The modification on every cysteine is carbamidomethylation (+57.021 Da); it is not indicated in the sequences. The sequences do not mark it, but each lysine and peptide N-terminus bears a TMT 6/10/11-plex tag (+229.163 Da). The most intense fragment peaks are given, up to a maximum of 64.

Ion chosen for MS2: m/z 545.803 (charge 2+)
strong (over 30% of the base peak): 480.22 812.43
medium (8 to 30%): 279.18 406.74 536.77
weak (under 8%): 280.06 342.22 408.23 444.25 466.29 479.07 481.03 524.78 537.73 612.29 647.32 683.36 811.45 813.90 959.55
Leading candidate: DVPAAEFI (99%)
Mods: only the fixed ones
Molecular formula: C48[13C]4H80N9[15N]O15
Matched intensity: 52%
Species: Paratrimastix pyriformis
Neutral mass: 1089.591 Da
Peptide ends: one end was not made by the enzyme
Peaks accounted for: 279.18 (y2), 408.23 (y3), 647.32 (y6), 444.25 (b2), 612.29 (b4), 683.36 (b5), 812.43 (b6), 959.55 (b7), 536.77 (precursor-H2O²⁺)

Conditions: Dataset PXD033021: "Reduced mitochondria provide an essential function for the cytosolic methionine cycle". The biological source of the sample is Paratrimastix pyriformis. Experimental condition: material: cells; tmt channels: differential centrifugation subcellular fractions (LOPIT). The protease used was trypsin. These are CID spectra acquired on Orbitrap Fusion. MS2 resolution: low (0.5 m/z tolerance).